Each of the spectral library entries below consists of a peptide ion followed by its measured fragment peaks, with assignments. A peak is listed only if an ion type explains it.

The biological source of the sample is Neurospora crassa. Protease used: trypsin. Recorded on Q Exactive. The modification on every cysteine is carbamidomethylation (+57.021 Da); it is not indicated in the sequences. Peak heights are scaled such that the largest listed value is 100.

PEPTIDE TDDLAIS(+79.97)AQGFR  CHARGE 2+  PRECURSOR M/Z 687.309
101.071 30 Q immonium
120.081 39 F immonium
158.093 18 y1-NH3
175.119 70 y1
189.088 17 a2
217.082 39 b2
332.109 100 b3
647.326 54 y6-H3PO4
760.413 63 y7-H3PO4
831.449 68 y8-H3PO4
Certainty: 0.99